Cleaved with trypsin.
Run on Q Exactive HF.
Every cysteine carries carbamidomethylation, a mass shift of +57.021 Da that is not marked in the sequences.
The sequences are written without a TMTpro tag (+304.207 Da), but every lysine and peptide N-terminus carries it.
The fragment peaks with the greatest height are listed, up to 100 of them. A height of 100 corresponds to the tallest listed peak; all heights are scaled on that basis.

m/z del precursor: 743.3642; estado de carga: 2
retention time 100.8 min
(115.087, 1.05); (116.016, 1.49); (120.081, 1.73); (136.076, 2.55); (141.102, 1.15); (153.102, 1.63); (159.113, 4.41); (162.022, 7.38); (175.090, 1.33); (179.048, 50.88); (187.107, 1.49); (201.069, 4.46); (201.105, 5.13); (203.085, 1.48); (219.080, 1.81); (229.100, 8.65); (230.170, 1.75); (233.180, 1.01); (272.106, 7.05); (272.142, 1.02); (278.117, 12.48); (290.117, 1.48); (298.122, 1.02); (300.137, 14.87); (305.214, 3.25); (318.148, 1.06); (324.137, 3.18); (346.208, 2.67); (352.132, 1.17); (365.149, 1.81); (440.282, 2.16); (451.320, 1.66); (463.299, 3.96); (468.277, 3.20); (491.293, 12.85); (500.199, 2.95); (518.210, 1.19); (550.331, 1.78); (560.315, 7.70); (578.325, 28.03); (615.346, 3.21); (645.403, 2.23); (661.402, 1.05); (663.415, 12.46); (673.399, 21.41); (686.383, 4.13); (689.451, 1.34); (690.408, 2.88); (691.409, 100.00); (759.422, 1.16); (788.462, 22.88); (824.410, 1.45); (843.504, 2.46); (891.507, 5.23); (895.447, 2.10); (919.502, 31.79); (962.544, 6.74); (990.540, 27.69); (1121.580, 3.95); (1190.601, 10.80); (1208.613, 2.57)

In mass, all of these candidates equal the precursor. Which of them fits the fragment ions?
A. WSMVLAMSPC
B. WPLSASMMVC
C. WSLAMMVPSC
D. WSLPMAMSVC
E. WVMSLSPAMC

Option D.

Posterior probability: 0.99
Fragment assignments: 159.11 (internal SV-28) | 175.09 (internal MA-28) | 179.05 (y1) | 187.11 (internal SV) | 201.07 (internal MS-18) | 201.11 (internal PM-28) | 203.09 (internal MA) | 219.08 (internal MS) | 229.10 (internal PM) | 272.11 (internal AMS-18) | 278.12 (y2) | 290.12 (internal AMS) | 300.14 (internal PMA) | 305.21 (intact tag) | 318.15 (internal MSV) | 365.15 (y3) | 463.30 (a1) | 491.29 (b1) | 518.21 (internal PMAMS) | 550.33 (a2) | 560.32 (b2-18) | 578.33 (b2) | 663.42 (a3) | 673.40 (b3-18) | 691.41 (b3) | 788.46 (b4) | 891.51 (a5) | 919.50 (b5) | 962.54 (a6) | 990.54 (b6) | 1121.58 (b7) | 1190.60 (b8-18) | 1208.61 (b8)